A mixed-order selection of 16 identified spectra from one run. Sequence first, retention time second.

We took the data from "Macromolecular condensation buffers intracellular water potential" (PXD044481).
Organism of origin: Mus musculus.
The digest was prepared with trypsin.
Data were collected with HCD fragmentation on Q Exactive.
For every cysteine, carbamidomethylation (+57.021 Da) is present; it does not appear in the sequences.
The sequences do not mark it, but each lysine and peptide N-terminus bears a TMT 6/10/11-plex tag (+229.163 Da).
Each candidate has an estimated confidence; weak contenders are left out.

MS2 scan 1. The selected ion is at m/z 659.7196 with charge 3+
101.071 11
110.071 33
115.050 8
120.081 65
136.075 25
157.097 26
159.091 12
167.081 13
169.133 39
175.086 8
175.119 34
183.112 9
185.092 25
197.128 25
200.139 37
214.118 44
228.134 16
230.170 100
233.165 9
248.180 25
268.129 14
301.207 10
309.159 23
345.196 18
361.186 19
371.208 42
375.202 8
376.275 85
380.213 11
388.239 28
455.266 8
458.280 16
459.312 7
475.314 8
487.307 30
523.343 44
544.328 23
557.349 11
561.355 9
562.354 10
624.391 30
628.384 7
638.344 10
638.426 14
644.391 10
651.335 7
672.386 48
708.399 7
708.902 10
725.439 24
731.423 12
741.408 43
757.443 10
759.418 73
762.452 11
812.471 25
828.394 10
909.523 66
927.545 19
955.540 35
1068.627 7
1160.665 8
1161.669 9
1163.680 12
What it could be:
* ASVGQSPVLPSTTFK (prob. 99%)
Peak labels: 376.275: y1, 523.343: y2, 624.391: y3, 725.439: y4, 812.471: y5, 909.523: y6, 455.266: y6++, 301.207: b1, 388.239: b2, 487.307: b3, 544.328: b4, 672.386: b5, 759.418: b6, 955.540: b8, 1068.627: b9, 708.902: y11-NH3++, 741.408: b6-H2O, 459.312: a3, 644.391: a5, 731.423: a6, 927.545: a8, 157.097: int VG, 167.081: int SP-H2O, 169.133: int PV-CO, 185.092: int SP, 197.128: int PV, 101.071: imm Q, 120.081: imm F, 230.170: tag ion
tR = 110.3 min

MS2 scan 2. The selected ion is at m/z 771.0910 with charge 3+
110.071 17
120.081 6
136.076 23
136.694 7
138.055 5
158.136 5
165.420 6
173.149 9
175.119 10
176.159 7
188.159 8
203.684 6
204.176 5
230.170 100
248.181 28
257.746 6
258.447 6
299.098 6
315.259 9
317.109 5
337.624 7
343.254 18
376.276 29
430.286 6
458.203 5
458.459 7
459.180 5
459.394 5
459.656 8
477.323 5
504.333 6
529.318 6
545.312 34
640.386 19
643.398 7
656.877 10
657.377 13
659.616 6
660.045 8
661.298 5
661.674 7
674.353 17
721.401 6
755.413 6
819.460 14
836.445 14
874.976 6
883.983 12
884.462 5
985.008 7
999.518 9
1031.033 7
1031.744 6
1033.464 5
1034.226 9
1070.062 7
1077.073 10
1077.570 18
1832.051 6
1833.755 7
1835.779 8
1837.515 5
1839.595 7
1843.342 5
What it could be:
* LSDEPVEAKEDYTK (prob. 99%)
Peak labels: 376.276: y1, 477.323: y2, 640.386: y3, 755.413: y4, 884.462: y5, 656.877: y7++, 721.401: y8++, 819.460: y10++, 883.983: y11++, 985.008: y13++, 343.254: b1, 430.286: b2, 545.312: b3, 674.353: b4, 999.518: b7, 836.445: b11++, 874.976: y11-H2O++, 315.259: a1, 136.076: imm Y, 230.170: tag ion, 657.377: y7++ isotope
tR = 89.6 min

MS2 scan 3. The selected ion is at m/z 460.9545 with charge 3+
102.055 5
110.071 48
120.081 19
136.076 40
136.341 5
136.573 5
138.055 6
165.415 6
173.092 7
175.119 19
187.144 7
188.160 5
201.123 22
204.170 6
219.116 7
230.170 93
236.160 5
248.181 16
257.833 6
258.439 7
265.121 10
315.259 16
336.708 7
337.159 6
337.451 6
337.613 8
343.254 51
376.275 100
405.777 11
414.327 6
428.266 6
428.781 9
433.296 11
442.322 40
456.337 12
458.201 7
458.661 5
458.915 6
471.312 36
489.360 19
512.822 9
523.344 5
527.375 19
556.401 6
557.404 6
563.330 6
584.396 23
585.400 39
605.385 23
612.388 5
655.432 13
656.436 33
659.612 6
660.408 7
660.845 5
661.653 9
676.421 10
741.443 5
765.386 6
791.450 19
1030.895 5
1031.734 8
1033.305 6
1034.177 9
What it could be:
* LVYADTIK (prob. 99%)
Peak labels: 376.275: y1, 489.360: y2, 343.254: b1, 442.322: b2, 605.385: b3, 676.421: b4, 791.450: b5, 315.259: a1, 414.327: a2, 136.076: imm Y, 230.170: tag ion
tR = 106.0 min

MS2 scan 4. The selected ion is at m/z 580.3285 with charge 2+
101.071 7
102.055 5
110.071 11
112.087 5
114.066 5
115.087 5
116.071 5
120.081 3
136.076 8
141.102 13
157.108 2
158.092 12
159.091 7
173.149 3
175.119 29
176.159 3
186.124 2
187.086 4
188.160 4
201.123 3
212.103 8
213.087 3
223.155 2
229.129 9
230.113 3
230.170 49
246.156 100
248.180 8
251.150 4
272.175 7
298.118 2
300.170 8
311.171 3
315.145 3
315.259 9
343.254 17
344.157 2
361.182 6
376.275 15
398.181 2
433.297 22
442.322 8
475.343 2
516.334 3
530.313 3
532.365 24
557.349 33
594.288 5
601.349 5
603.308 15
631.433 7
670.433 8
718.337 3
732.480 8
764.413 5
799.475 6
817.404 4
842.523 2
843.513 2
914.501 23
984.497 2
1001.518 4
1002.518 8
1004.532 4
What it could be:
* LVDIEDAR (prob. 99%)
Peak labels: 175.119: y1, 246.156: y2, 361.182: y3, 603.308: y5, 718.337: y6, 817.404: y7, 343.254: b1, 442.322: b2, 557.349: b3, 670.433: b4, 799.475: b5, 914.501: b6, 157.108: y1-H2O, 158.092: y1-NH3, 229.129: y2-NH3, 344.157: y3-NH3, 315.259: a1, 102.055: imm E, 112.087: imm R-NH3, 230.170: tag ion
tR = 87.8 min

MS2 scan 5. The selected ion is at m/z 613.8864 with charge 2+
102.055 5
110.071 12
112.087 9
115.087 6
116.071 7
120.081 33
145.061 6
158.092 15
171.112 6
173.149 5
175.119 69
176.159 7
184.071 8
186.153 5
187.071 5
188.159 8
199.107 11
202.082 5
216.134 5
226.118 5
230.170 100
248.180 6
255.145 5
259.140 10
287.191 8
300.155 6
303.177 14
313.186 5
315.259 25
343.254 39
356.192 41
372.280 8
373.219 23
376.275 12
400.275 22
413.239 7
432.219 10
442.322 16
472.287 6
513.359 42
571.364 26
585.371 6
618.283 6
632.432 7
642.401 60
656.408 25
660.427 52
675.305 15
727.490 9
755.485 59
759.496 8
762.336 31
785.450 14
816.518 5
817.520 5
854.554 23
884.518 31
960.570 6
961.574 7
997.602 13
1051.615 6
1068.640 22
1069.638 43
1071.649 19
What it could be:
* LVEALVPTR (prob. 99%)
Peak labels: 175.119: y1, 373.219: y3, 472.287: y4, 585.371: y5, 656.408: y6, 785.450: y7, 884.518: y8, 343.254: b1, 442.322: b2, 571.364: b3, 642.401: b4, 755.485: b5, 854.554: b6, 158.092: y1-NH3, 259.140: y2-NH3, 356.192: y3-NH3, 315.259: a1, 727.490: a5, 171.112: int PT-CO, 199.107: int PT, 300.155: int VEA, 413.239: int VEAL, 102.055: imm E, 112.087: imm R-NH3, 230.170: tag ion
tR = 113.3 min

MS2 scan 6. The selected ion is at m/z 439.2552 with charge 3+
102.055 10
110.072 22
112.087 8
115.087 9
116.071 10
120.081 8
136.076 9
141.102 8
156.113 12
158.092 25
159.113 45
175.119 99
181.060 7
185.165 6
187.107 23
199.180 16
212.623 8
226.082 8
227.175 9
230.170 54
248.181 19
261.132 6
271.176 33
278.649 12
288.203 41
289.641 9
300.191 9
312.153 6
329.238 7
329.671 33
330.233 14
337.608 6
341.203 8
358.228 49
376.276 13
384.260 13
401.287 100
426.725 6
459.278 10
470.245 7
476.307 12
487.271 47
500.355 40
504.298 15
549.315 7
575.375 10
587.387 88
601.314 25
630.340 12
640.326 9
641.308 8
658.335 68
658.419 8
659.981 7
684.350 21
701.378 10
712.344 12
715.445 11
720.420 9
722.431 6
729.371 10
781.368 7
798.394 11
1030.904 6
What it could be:
* QENGASVILR (prob. 99%)
Peak labels: 175.119: y1, 288.203: y2, 401.287: y3, 500.355: y4, 587.387: y5, 658.419: y6, 715.445: y7, 358.228: b1, 487.271: b2, 601.314: b3, 658.335: b4, 729.371: b5, 158.092: y1-NH3, 271.176: y2-NH3, 384.260: y3-NH3, 470.245: b2-NH3, 640.326: b4-H2O, 641.308: b4-NH3, 712.344: b5-NH3, 798.394: b6-H2O, 330.233: a1, 459.278: a2, 630.340: a4, 701.378: a5, 159.113: int SV-CO, 187.107: int SV, 199.180: int IL-CO, 227.175: int IL, 300.191: int SVI, 102.055: imm E, 112.087: imm R-NH3, 230.170: tag ion
tR = 70.1 min

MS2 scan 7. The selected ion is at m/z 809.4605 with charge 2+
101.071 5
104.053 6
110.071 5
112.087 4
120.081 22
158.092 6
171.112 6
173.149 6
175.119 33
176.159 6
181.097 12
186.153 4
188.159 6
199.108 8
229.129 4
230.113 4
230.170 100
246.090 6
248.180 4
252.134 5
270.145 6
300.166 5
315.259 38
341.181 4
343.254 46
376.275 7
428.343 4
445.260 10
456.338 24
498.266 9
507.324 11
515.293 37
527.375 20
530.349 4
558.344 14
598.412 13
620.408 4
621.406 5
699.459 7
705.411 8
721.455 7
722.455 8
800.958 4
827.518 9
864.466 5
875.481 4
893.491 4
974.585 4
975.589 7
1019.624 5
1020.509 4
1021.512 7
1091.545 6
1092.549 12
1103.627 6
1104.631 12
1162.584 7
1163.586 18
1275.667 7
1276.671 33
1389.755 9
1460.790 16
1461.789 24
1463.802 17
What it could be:
* ILAATQFEPTAAR (prob. 99%)
Peak labels: 175.119: y1, 515.293: y5, 1020.509: y9, 1091.545: y10, 1162.584: y11, 1275.667: y12, 343.254: b1, 456.338: b2, 527.375: b3, 598.412: b4, 699.459: b5, 827.518: b6, 974.585: b7, 1103.627: b8, 158.092: y1-NH3, 229.129: y2-NH3, 300.166: y3-NH3, 498.266: y5-NH3, 315.259: a1, 428.343: a2, 171.112: int PT-CO, 181.097: int PT-H2O, 199.108: int PT, 230.113: int TQ, 252.134: int PTA-H2O, 270.145: int PTA, 341.181: int PTAA, 101.071: imm Q, 112.087: imm R-NH3, 120.081: imm F, 230.170: tag ion
tR = 112.0 min

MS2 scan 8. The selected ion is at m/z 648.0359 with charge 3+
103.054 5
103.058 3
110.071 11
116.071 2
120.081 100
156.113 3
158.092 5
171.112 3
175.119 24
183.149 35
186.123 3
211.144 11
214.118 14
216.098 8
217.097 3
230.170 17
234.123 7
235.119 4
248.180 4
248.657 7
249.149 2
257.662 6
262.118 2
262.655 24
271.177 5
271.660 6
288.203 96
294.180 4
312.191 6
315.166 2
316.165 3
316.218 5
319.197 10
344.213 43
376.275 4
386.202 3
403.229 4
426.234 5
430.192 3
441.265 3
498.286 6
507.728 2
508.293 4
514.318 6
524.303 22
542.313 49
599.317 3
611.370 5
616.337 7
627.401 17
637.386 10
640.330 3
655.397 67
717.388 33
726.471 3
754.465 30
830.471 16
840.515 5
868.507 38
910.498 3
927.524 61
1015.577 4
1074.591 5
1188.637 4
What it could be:
* NPTIVNFPITNVDLR (prob. 99%)
Peak labels: 175.119: y1, 288.203: y2, 403.229: y3, 616.337: y5, 717.388: y6, 830.471: y7, 927.524: y8, 1074.591: y9, 1188.637: y10, 344.213: b1, 441.265: b2, 542.313: b3, 655.397: b4, 754.465: b5, 868.507: b6, 1015.577: b7, 158.092: y1-NH3, 271.177: y2-NH3, 386.202: y3-NH3, 599.317: y5-NH3, 910.498: y8-NH3, 524.303: b3-H2O, 637.386: b4-H2O, 316.218: a1, 514.318: a3, 627.401: a4, 726.471: a5, 840.515: a6, 183.149: int PI-CO, 186.123: int VN-CO, 211.144: int PI, 214.118: int VN, 216.098: int TN, 234.123: int NF-CO, 262.118: int NF, 294.180: int PTI-H2O, 312.191: int PTI, 315.166: int TNV, 426.234: int PITN, 430.192: int TNVD, 640.330: int PITNVD, 120.081: imm F, 230.170: tag ion
tR = 139.6 min

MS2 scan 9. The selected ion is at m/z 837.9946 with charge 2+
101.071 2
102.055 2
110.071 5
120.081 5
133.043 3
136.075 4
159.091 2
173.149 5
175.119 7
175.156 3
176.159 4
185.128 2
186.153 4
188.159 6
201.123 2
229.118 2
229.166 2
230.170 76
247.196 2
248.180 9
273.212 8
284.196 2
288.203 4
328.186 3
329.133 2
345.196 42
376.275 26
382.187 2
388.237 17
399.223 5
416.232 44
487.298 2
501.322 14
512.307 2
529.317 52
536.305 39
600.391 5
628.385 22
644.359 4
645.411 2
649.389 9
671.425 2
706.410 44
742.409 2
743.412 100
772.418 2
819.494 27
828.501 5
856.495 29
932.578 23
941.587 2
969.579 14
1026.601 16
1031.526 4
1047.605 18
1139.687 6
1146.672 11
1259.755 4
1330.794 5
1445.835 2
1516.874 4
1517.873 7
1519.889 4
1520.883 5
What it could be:
* DALVDIIGICK (prob. 99%)
Peak labels: 376.275: y1, 536.305: y2, 649.389: y3, 706.410: y4, 819.494: y5, 932.578: y6, 1047.605: y7, 1146.672: y8, 1259.755: y9, 1330.794: y10, 345.196: b1, 416.232: b2, 529.317: b3, 628.385: b4, 743.412: b5, 856.495: b6, 969.579: b7, 1026.601: b8, 1139.687: b9, 388.237: a2, 501.322: a3, 600.391: a4, 828.501: a6, 941.587: a7, 185.128: int AL, 201.123: int DI-CO, 229.118: int DI, 284.196: int ALV, 328.186: int LVD, 399.223: int ALVD, 133.043: imm C(cam), 230.170: tag ion
tR = 142.3 min

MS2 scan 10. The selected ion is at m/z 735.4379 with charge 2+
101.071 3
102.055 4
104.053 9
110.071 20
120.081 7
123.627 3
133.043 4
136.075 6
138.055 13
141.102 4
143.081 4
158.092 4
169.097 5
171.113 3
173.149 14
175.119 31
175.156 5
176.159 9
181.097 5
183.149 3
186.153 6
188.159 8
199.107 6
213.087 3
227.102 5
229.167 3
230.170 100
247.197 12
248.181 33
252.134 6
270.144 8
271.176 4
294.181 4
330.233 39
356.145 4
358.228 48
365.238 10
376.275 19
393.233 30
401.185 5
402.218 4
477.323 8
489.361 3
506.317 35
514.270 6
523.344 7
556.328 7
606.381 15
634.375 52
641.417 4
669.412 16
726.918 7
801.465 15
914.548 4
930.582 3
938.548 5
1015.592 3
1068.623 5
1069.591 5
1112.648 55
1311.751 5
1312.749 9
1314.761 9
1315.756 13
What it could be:
* QPTLPATMLIR (prob. 99%)
Peak labels: 175.119: y1, 801.465: y7, 914.548: y8, 1015.592: y9, 1112.648: y10, 358.228: b1, 556.328: b3, 669.412: b4, 938.548: b7, 1069.591: b8, 158.092: y1-NH3, 271.176: y2-NH3, 330.233: a1, 641.417: a4, 726.918: prec-NH3++, 252.134: int PAT-H2O, 270.144: int PAT, 401.185: int PATM, 514.270: int PATML, 101.071: imm Q, 104.053: imm M, 230.170: tag ion
tR = 122.5 min

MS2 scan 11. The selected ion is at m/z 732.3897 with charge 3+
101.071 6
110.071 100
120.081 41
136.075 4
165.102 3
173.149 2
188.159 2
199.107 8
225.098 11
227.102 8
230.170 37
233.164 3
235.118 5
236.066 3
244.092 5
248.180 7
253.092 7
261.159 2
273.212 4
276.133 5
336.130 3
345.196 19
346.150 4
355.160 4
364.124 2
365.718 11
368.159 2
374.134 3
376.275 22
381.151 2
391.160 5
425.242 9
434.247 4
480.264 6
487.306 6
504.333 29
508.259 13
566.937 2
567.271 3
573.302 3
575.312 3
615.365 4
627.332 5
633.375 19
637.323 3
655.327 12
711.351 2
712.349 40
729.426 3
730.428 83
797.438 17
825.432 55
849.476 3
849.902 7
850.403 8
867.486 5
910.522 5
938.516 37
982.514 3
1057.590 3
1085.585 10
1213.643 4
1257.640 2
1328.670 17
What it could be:
* DYFGLLFQDHPEQK (prob. 99%)
Peak labels: 376.275: y1, 504.333: y2, 633.375: y3, 730.428: y4, 365.718: y4++, 867.486: y5, 434.247: y5++, 982.514: y6, 1257.640: y8, 345.196: b1, 508.259: b2, 655.327: b3, 712.349: b4, 825.432: b5, 938.516: b6, 1085.585: b7, 1213.643: b8, 1328.670: b9, 487.306: y2-NH3, 615.365: y3-H2O, 849.476: y5-H2O, 425.242: y5-H2O++, 637.323: b3-H2O, 480.264: a2, 627.332: a3, 797.438: a5, 910.522: a6, 1057.590: a7, 199.107: int PE-CO, 225.098: int DH-CO, 227.102: int PE, 233.164: int LF-CO, 235.118: int HP, 244.092: int QD, 253.092: int DH, 261.159: int LF, 276.133: int FQ, 355.160: int PEQ, 368.159: int YFG, 381.151: int QDH, 391.160: int FQD, 101.071: imm Q, 110.071: imm H, 120.081: imm F, 136.075: imm Y, 230.170: tag ion
tR = 141.1 min

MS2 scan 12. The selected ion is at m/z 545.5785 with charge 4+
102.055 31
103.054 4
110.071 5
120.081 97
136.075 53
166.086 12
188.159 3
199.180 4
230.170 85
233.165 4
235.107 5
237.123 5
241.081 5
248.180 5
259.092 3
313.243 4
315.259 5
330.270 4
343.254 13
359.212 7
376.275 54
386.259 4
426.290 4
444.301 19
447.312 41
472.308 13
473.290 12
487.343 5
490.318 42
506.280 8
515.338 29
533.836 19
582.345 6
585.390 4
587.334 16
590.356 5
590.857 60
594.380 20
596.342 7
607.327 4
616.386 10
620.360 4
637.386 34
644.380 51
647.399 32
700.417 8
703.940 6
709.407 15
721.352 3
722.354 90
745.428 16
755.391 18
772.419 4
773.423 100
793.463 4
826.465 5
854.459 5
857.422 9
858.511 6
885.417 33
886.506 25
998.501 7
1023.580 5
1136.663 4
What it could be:
* LTAEELLNKDFAK (prob. 99%)
Peak labels: 376.275: y1, 447.312: y2, 594.380: y3, 709.407: y4, 533.836: y5++, 590.857: y6++, 647.399: y7++, 703.940: y8++, 343.254: b1, 444.301: b2, 515.338: b3, 644.380: b4, 773.423: b5, 886.506: b6, 793.463: b10++, 582.345: y6-NH3++, 426.290: b2-H2O, 315.259: a1, 487.343: a3, 616.386: a4, 745.428: a5, 858.511: a6, 241.081: int EE-H2O, 259.092: int EE, 472.308: int NK, 473.290: int KD, 585.390: int LNK, 587.334: int NKD, 620.360: int KDF, 700.417: int LNKD, 102.055: imm E, 120.081: imm F, 230.170: tag ion
tR = 139.2 min

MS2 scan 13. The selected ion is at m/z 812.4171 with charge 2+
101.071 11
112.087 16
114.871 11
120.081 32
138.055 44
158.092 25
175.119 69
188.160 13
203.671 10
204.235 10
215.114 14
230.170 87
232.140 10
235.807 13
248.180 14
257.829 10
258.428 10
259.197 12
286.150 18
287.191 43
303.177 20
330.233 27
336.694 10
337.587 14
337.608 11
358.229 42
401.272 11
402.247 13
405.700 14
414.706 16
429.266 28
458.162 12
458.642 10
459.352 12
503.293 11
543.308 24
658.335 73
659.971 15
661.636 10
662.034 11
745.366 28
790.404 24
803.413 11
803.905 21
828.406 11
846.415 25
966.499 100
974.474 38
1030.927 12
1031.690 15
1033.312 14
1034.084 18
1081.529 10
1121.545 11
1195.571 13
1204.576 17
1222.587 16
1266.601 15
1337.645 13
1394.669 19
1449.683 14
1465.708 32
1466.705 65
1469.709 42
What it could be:
* GAANDSTQFTVAGR (prob. 99%)
Peak labels: 175.119: y1, 232.140: y2, 303.177: y3, 402.247: y4, 503.293: y5, 966.499: y9, 1081.529: y10, 1195.571: y11, 1266.601: y12, 1337.645: y13, 287.191: b1, 358.229: b2, 429.266: b3, 543.308: b4, 658.335: b5, 745.366: b6, 846.415: b7, 974.474: b8, 1121.545: b9, 1222.587: b10, 158.092: y1-NH3, 215.114: y2-NH3, 286.150: y3-NH3, 828.406: b7-H2O, 1204.576: b10-H2O, 259.197: a1, 330.233: a2, 401.272: a3, 803.413: prec-H2O++, 803.905: prec-NH3++, 101.071: imm Q, 112.087: imm R-NH3, 120.081: imm F, 230.170: tag ion
tR = 62.9 min

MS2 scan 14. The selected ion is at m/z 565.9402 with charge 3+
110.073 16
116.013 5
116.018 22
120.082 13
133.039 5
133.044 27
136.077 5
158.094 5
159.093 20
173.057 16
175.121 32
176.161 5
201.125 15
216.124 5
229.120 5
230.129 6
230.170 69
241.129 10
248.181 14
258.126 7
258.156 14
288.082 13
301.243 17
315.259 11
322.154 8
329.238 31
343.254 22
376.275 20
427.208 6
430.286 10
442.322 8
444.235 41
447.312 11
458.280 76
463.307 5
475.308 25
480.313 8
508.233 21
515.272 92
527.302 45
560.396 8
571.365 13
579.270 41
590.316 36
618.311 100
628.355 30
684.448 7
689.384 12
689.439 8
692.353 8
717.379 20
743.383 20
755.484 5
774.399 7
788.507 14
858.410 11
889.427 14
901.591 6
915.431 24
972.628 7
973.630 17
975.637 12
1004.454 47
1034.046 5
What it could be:
* VECVGDDIAWM(ox)R (prob. 99%)
Peak labels: 175.121: y1, 322.154: y2, 508.233: y3, 579.270: y4, 692.353: y5, 329.238: b1, 458.280: b2, 618.311: b3, 717.379: b4, 774.399: b5, 889.427: b6, 1004.454: b7, 158.094: y1-NH3, 258.156: y2-CH4SO, 444.235: y3-CH4SO, 515.272: y4-CH4SO, 628.355: y5-CH4SO, 743.383: y6-CH4SO, 858.410: y7-CH4SO, 915.431: y8-CH4SO, 301.243: a1, 430.286: a2, 590.316: a3, 689.384: a4, 288.082: int GDD, 133.044: imm C(cam), 159.093: imm W, 230.170: tag ion
tR = 100.3 min

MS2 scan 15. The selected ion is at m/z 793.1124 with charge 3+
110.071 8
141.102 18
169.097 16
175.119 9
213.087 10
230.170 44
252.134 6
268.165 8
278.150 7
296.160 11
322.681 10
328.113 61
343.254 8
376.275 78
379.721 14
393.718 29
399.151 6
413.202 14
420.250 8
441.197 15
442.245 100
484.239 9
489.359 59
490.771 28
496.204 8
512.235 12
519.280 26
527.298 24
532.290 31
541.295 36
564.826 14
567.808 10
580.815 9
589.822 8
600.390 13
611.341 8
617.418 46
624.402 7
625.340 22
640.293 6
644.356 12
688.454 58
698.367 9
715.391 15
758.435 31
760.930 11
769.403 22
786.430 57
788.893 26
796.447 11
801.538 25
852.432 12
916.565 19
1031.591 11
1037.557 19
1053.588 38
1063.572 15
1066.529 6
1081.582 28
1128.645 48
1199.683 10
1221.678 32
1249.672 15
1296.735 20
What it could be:
* REEAAPPTPAPDDLAQLK (prob. 90%)
Peak labels: 376.275: y1, 489.359: y2, 617.418: y3, 688.454: y4, 801.538: y5, 916.565: y6, 1031.591: y7, 1128.645: y8, 564.826: y8++, 1199.683: y9, 1296.735: y10, 796.447: y13++, 644.356: b3, 322.681: b3++, 715.391: b4, 786.430: b5, 393.718: b5++, 442.245: b6++, 490.771: b7++, 1081.582: b8, 541.295: b8++, 589.822: b9++, 1249.672: b10, 625.340: b10++, 788.893: b13++, 600.390: y3-NH3, 698.367: b4-NH3, 769.403: b5-NH3, 1063.572: b8-H2O, 532.290: b8-H2O++, 580.815: b9-H2O++, 758.435: a5, 1053.588: a8, 1221.678: a10, 141.102: int AP-CO, 169.097: int AP, 213.087: int PD, 278.150: int PPT-H2O, 296.160: int PPT, 328.113: int PDD, 399.151: int APDD, 441.197: int PDDL, 496.204: int PAPDD, 512.235: int PDDLA, 640.293: int PDDLAQ, 230.170: tag ion
tR = 97.6 min

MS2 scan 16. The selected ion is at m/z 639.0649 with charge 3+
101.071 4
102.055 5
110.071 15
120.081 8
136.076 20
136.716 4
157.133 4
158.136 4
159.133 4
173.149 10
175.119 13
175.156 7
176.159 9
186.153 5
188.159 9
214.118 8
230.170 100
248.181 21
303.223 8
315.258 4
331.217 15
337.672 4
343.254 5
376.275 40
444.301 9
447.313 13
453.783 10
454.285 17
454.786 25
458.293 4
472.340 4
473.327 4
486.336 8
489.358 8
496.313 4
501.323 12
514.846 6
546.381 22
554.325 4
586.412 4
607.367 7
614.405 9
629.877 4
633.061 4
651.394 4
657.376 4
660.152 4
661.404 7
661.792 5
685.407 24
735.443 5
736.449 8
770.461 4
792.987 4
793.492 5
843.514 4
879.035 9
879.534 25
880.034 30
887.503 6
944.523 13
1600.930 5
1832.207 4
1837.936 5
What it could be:
* TLGIKGPEDVAK (prob. 99%)
Peak labels: 376.275: y1, 447.313: y2, 546.381: y3, 661.404: y4, 887.503: y6, 944.523: y7, 651.394: y8++, 736.449: y10++, 792.987: y11++, 331.217: b1, 444.301: b2, 501.323: b3, 614.405: b4, 486.336: b5++, 514.846: b6++, 685.407: b9++, 770.461: b11++, 303.223: a1, 473.327: a3, 586.412: a4, 633.061: prec-H2O+++, 102.055: imm E, 230.170: tag ion, 793.492: y11++ isotope
tR = 94.7 min